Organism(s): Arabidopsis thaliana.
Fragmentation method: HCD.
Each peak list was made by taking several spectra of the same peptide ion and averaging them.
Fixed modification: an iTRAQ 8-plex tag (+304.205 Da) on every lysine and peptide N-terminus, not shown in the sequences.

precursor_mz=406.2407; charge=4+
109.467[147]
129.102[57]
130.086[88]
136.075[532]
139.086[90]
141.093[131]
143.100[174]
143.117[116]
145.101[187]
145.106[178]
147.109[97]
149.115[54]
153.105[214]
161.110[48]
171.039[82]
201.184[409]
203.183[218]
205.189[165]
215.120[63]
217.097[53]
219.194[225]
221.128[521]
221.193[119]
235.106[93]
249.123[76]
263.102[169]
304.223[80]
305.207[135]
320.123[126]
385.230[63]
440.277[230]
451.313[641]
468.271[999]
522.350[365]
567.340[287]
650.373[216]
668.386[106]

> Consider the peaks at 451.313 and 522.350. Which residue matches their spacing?
Delta = 71.037; match: alanine (A) (residue mass 71.037).

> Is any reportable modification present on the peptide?
No, there is none to report.

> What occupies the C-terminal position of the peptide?
Lysine (K).

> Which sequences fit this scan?
YVTFDGLAK
Confidence: 0.99

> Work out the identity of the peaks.
136.075 is immonium Y | 221.128 is TF-CO internal | 235.106 is FD-CO internal | 249.123 is TF internal | 263.102 is FD internal | 305.207 is whole tag | 320.123 is FDG internal | 440.277 is a(1)+ | 451.313 is y(1)+ | 468.271 is b(1)+ | 522.350 is y(2)+ | 567.340 is b(2)+ | 650.373 is b(3)-H2O+ | 668.386 is b(3)+

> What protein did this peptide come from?
Chloroplast stem-loop binding protein of 41 kDa b, chloroplastic (CSP41B, Q9SA52), residues 278 to 286.

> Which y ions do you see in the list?
y1 and y2.

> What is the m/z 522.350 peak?
m/z 522.350 is due to y(2)+, that is, the last 2 residues (AK), charge 1+.